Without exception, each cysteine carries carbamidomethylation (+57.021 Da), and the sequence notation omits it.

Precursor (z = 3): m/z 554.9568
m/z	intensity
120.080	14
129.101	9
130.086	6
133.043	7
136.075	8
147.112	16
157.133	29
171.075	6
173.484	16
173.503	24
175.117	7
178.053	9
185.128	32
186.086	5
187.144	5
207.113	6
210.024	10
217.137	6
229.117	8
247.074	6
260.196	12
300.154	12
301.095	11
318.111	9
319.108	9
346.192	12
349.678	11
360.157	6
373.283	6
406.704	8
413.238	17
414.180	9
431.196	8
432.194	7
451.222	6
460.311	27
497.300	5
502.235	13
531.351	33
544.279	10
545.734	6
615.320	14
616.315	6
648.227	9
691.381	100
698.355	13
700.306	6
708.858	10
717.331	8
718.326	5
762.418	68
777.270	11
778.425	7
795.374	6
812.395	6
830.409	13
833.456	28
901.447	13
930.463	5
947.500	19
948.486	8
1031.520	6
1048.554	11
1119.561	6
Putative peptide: LALDMATNAACASLLK
Certainty: 0.99
Alternatives: none found
PTMs: only the fixed ones; Theoretical neutral mass: 1661.8481 Da; Share of listed intensity explained: 72%; Bonds covered: 13 of 15; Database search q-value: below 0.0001; Neutral mass: 1661.849 Da; Order taken from the database: L1-A2, L3-D4
Marked peaks:
| m/z | ion |
|---|---|
| 129.101 | y1-H2O |
| 130.086 | y1-NH3 |
| 133.043 | imm(C(cam)) |
| 147.112 | y1 |
| 157.133 | a2 |
| 185.128 | b2 |
| 186.086 | int. NA |
| 187.144 | y3²⁺ |
| 229.117 | int. LD |
| 247.074 | int. DM |
| 260.196 | y2 |
| 300.154 | int. ALD |
| 301.095 | int. CAS-H2O |
| 318.111 | int. DMA |
| 319.108 | int. CAS |
| 346.192 | y6²⁺ |
| 360.157 | int. LDM |
| 373.283 | y3 |
| 413.238 | b4 |
| 431.196 | int. ALDM |
| 432.194 | int. CASL |
| 460.311 | y4 |
| 531.351 | y5 |
| 544.279 | b5 |
| 615.320 | b6 |
| 691.381 | y6 |
| 698.355 | b7-H2O |
| 762.418 | y7 |
| 812.395 | b8-H2O |
| 830.409 | b8 |
| 833.456 | y8 |
| 901.447 | b9 |
| 930.463 | y9-NH3 |
| 947.500 | y9 |
| 1031.520 | y10-NH3 |
| 1048.554 | y10 |
| 1119.561 | y11 |

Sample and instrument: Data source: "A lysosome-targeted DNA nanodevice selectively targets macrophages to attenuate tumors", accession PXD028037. Taxonomy: Mus musculus. Cells lysed in 4% sodium deoxycholate, reduced with DTT, alkylated with iodoacetamide, trypsin digested overnight, SDC removed by TFA precipitation, desalted on Oasis HLB µElution plate; LC-MS/MS on Orbitrap Fusion Lumos. The sample was digested using trypsin. Fragmentation: HCD; instrument: Orbitrap Fusion Lumos.